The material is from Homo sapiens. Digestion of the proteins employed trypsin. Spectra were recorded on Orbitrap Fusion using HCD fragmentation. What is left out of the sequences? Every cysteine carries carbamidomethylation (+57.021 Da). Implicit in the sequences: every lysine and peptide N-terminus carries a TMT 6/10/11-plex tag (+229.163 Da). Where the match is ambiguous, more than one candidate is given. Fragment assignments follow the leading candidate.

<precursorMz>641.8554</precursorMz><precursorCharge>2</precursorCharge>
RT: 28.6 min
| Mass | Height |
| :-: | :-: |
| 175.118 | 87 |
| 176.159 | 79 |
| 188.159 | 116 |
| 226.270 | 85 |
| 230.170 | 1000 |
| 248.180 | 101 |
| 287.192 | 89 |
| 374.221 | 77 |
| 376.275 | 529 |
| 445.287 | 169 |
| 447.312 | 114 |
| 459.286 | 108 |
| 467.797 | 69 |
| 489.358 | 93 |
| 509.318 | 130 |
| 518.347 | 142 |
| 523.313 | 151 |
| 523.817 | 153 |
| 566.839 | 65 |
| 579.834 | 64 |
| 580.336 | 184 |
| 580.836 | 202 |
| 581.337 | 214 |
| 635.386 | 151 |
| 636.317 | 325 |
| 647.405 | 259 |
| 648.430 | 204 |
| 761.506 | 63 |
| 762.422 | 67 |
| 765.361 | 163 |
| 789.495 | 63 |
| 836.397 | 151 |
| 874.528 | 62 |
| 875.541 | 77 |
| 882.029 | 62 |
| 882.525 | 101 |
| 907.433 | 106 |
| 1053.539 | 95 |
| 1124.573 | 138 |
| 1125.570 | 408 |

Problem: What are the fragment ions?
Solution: 230.170 (intact tag) | 287.192 (b1) | 374.221 (b2) | 376.275 (y1) | 447.312 (y2) | 518.347 (y3) | 636.317 (b4) | 762.422 (y5) | 765.361 (b5) | 836.397 (b6) | 907.433 (b7)

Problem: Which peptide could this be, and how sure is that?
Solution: GSFDEAAK
Probability correct: 99%